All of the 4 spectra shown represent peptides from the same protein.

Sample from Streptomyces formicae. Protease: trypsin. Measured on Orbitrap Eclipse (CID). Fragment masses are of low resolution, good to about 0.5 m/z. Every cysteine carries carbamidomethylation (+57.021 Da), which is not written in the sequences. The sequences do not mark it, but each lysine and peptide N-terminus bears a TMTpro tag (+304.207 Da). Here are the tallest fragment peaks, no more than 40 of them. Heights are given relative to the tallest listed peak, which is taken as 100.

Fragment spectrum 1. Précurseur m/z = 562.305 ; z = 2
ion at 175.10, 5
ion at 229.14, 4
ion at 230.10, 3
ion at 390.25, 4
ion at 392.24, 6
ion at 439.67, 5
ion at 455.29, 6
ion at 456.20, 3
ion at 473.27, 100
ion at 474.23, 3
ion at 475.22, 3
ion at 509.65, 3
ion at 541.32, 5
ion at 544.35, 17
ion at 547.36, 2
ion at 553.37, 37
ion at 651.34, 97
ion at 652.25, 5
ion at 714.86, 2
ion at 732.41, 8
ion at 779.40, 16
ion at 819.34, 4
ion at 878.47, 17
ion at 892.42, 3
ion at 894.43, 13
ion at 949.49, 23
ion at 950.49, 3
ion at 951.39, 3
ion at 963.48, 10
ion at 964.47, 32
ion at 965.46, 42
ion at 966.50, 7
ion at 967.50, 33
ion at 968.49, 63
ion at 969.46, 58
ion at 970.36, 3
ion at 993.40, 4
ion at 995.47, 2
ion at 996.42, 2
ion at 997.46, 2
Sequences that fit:
1. SGSDQVAR 0.99
Labelled peaks:
- y1, 175.10
- y2-NH3, 229.14
- b1, 392.24
- y4-H2O, 455.29
- y4, 473.27
- y4 iso1, 474.23
- p-H2O++, 553.37
- b4, 651.34
- b4 iso1, 652.25
- y7, 732.41
- b5, 779.40
- b6, 878.47
- b7, 949.49
- b7 iso1, 950.49

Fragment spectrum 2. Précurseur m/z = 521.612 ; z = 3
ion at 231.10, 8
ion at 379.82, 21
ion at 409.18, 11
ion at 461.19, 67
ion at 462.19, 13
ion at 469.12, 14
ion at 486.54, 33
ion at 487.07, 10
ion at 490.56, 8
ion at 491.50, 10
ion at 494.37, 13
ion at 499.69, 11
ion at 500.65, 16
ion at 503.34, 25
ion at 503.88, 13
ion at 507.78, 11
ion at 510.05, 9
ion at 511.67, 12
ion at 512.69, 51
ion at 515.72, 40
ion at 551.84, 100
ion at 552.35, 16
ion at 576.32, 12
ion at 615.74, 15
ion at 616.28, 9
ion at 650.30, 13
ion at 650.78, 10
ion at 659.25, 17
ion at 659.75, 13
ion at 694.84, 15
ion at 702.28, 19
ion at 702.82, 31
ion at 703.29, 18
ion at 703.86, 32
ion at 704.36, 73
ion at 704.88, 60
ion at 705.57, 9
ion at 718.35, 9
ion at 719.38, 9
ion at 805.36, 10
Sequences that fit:
1. RAPEASADGASAR 0.99
Labelled peaks:
- b4++, 379.82
- y5 or b1, 461.19
- b7++, 494.37
- p-H2O+++, 515.72
- y12++ or b8++, 551.84
- y6, 576.32
- b10++, 615.74
- b11-H2O++, 650.30
- b11++, 659.25
- b12++, 694.84
- y9, 805.36

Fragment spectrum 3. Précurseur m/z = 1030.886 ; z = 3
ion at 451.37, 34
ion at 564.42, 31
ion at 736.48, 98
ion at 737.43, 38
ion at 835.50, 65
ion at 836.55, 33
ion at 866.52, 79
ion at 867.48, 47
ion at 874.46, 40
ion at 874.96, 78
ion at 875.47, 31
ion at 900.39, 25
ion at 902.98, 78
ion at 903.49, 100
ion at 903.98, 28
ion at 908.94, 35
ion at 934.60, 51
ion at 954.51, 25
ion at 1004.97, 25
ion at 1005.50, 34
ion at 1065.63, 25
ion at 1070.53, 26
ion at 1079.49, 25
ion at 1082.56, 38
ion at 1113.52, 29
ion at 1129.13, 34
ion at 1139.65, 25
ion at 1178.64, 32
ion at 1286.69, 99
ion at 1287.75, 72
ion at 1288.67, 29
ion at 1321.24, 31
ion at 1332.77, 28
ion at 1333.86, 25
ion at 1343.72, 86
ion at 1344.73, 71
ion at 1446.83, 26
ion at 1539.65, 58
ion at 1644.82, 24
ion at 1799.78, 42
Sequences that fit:
1. AYDLVSEGFGPGFNGPLMVVGDLK 0.99
Labelled peaks:
- y1, 451.37
- y2, 564.42
- y4, 736.48
- y4 iso1, 737.43
- y5, 835.50
- y5 iso1, 836.55
- b5, 866.52
- b5 iso1, 867.48
- y14++, 874.96
- y15++, 903.49
- b15++, 908.94
- y6, 934.60
- y17++, 1005.50
- y7, 1065.63
- b18-H2O++ or b18-NH3++, 1070.53
- b18++, 1079.49
- b7, 1082.56
- y19++, 1113.52
- b8, 1139.65
- y8, 1178.64
- b9, 1286.69
- b9 iso1, 1287.75
- y10, 1332.77
- y10 iso1, 1333.86
- b10, 1343.72
- b10 iso1, 1344.73
- y11, 1446.83
- b13, 1644.82

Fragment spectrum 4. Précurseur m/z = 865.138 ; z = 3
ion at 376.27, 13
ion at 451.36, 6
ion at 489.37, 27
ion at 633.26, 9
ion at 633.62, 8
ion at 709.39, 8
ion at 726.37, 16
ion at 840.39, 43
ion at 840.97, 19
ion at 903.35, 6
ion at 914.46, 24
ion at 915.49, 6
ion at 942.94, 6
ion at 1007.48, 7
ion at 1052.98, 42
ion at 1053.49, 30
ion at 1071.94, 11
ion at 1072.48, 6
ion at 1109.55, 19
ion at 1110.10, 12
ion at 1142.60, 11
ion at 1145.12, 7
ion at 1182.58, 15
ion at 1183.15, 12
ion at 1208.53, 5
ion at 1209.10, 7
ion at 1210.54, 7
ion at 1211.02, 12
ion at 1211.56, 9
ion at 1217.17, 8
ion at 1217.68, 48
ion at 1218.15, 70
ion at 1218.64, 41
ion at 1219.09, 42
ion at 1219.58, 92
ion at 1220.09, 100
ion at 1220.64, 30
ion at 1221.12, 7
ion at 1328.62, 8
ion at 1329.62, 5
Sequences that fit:
1. ALPNVDVEGEGLRTEEEK 0.99
Labelled peaks:
- b1, 376.27
- y1, 451.36
- b2, 489.37
- y8++, 633.26
- y3, 709.39
- y10++, 726.37
- y12++, 840.39
- b6, 914.46
- b6 iso1, 915.49
- b15++, 942.94
- b16++, 1007.48
- y16++, 1052.98
- b17++, 1071.94
- y17++, 1109.55
- b8, 1142.60
- b9-NH3, 1182.58
- y7, 1208.53
- b10, 1328.62
- b10 iso1, 1329.62

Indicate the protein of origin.
Putative drug exporters of the RND superfamily (KY5_3366c, A0A291QAA9).

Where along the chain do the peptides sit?
RAPEASADGASAR (62-74), SGSDQVAR (103-110), AYDLVSEGFGPGFNGPLMVVGDLK (414-437), ALPNVDVEGEGLRTEEEK (713-730).

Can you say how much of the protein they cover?
Coverage 8% (63/746 residues).